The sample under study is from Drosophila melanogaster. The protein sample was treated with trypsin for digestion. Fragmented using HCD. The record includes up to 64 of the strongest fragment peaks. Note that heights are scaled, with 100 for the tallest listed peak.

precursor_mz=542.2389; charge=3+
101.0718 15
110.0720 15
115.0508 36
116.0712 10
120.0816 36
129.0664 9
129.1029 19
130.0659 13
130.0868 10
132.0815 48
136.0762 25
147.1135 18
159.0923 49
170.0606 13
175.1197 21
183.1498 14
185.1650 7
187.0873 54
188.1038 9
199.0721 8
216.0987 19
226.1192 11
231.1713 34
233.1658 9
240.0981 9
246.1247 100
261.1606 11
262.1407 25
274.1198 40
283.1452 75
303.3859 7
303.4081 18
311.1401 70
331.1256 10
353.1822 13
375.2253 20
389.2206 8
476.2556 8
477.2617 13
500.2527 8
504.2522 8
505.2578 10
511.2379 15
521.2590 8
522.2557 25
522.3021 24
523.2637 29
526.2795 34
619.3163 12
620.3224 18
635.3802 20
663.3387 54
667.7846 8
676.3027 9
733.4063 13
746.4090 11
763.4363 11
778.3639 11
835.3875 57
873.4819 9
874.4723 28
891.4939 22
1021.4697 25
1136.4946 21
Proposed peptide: SWNTDWGDHGFFR
Confidence in the match: confident, 99%
Alternatives: -
Modified residues: none; Chemical formula: C75H93N21O21; Precursor mass error: +5.8 ppm; Explained intensity: 36%; Organism: Drosophila melanogaster; Neutral mass: 1623.695 Da; Termini: one end was not made by the enzyme
Ion assignments: y1 +R (175.1197); y4 +GFF (526.2795); y5 +H (663.3387); y6 +D (778.3639); y7 +G (835.3875); y8 +W (1021.4697); y8²⁺ (511.2379); y9 +D (1136.4946); y11²⁺ +NT (676.3027); b2 +SW (274.1198); y11-NH3²⁺ (667.7846); a2 (246.1247); int(NTD) (331.1256); H immonium (110.0720); F immonium (120.0816); W immonium (159.0923)